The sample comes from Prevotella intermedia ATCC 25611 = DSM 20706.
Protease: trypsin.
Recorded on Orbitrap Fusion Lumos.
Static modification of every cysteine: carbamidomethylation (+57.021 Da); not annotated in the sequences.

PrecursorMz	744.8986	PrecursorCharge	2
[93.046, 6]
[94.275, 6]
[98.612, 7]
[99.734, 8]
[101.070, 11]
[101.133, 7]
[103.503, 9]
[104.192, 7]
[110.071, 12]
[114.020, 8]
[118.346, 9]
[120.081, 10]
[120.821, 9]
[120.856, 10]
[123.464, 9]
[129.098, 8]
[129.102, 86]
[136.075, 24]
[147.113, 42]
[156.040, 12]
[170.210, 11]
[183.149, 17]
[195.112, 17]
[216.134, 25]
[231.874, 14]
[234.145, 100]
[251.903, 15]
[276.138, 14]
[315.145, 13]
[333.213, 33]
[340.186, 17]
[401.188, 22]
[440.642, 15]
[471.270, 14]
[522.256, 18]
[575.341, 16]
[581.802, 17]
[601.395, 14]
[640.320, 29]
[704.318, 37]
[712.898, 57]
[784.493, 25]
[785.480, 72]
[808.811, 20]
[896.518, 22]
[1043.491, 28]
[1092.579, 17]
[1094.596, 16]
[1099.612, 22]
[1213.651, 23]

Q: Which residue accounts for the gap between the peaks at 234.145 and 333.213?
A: Peak-to-peak difference 99.068; matches valine (V), residue mass 99.068.

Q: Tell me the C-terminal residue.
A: Lysine, i.e. K.

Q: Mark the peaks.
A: 147.113: y1 +K; 234.145: y2 +S; 333.213: y3 +V; 575.341: y5 +Q[Deamidated]L; 785.480: y7 +PI; 1099.612: y9 +WQ; 1213.651: y10 +N; 276.138: b2 +KM[Oxidation]; 704.318: b5 +NWQ; 401.188: b6++ +P; 1043.491: b8 +IQ[Deamidated]; 522.256: b8++; 129.102: y1-H2O; 216.134: y2-H2O; 896.518: y8-NH3; 640.320: b5-CH4SO; 1092.579: b9-CH4SO; 712.898: precursor-CH4SO++; 315.145: internal WQ; 340.186: internal PIQ[Deamidated]; 101.070: imm. Q

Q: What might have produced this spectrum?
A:
#1 KM[Oxidation]NWQPIQ[Deamidated]LVSK (99%)

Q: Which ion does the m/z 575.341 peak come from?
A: It is y5 at m/z 575.341: the last 5 residues (QLVSK), charge 1+.

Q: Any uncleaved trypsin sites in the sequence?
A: 1, after K1.